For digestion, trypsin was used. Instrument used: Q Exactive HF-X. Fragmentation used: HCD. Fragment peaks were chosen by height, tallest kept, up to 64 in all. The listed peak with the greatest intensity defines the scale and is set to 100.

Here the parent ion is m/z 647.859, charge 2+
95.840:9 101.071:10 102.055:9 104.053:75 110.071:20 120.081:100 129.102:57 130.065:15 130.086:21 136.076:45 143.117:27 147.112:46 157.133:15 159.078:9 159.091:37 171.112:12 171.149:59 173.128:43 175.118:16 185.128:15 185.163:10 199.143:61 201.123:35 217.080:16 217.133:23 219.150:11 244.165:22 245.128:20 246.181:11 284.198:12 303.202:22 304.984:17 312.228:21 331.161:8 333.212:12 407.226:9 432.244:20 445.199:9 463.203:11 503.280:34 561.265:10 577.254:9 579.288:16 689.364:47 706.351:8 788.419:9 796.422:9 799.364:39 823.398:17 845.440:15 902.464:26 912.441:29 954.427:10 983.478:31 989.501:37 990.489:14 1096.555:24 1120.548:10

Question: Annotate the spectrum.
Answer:
  147.112 y1
  246.181 y2
  333.212 y3
  799.364 y7
  912.441 y8
  983.478 y9
  1096.555 y10
  199.143 b2
  312.228 b3
  129.102 y1-H2O
  130.086 y1-NH3
  171.149 a2
  284.198 int VIA
  104.053 imm. M
  136.076 imm. Y

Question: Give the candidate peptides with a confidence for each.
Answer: VVIALGDYMSVK
Confidence: 99%

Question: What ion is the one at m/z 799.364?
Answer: m/z 799.364: y7, the last 7 residues (GDYMSVK), charge 1+.